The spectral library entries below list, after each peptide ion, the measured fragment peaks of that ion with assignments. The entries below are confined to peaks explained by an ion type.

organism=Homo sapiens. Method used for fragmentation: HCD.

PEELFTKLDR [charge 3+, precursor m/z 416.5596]
	892.53 [16] <y7+>
	779.44 [47] <y6+>
	632.37 [85] <y5+>
	614.37 [5] <y5-H2O+>
	575.81 [48] <y9++>
	566.81 [35] <y9-H2O++>
	531.33 [60] <y4+>
	511.29 [23] <y8++>
	469.23 [38] <b4+>
	446.77 [23] <y7++>
	441.24 [9] <a4+>
	410.55 [5] <parent-H2O+++>
	403.23 [100] <y3+>
	390.23 [12] <y6++>
	372.18 [13] <EEL internal>
	356.15 [52] <b3+>
	354.17 [11] <EEL-H2O internal>
	316.69 [12] <y5++>
	290.15 [25] <y2+>
	266.17 [5] <y4++>
	259.09 [37] <EE internal>
	257.65 [8] <y4-NH3++>
	249.12 [15] <FT internal>
	243.13 [8] <EL internal>
	241.08 [10] <EE-H2O internal>
	231.10 [39] <EE-CO internal>
	230.15 [11] <TK internal>
	227.10 [34] <b2+>
	221.13 [81] <FT-CO internal>
	215.14 [18] <EL-CO internal>
	199.11 [36] <a2+>
	175.12 [63] <y1+>
	120.08 [75] <immonium F>
Reliability: almost certain

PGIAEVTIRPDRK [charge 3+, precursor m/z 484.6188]
	868.50 [5] <y7-NH3+>
	767.46 [2] <y6-NH3+>
	677.90 [100] <y12++>
	669.39 [9] <y12-NH3++>
	668.89 [8] <y12-H2O++>
	649.39 [23] <y11++>
	640.88 [2] <y11-NH3++>
	592.85 [52] <y10++>
	584.34 [6] <y10-NH3++>
	583.84 [6] <y10-H2O++>
	557.33 [12] <y9++>
	548.82 [2] <y9-H2O++ iso1>
	548.32 [2] <y9-H2O++>
	515.30 [3] <y4+>
	497.28 [2] <y4-H2O+>
	492.81 [11] <y8++>
	443.27 [3] <y7++>
	339.20 [2] <b4+>
	303.22 [11] <y2+>
	286.19 [2] <y2-NH3+>
	268.17 [6] <b3+>
	242.15 [3] <GIA internal>
	240.17 [2] <a3+>
	201.13 [1] <VT internal>
	201.09 [3] <AE internal>
	173.09 [2] <AE-CO internal>
	171.11 [3] <GI internal>
	155.08 [30] <b2+>
	147.11 [1] <y1+>
	143.12 [7] <GI-CO internal>
	129.10 [3] <y1-H2O+>
	127.09 [7] <a2+>
Reliability: almost certain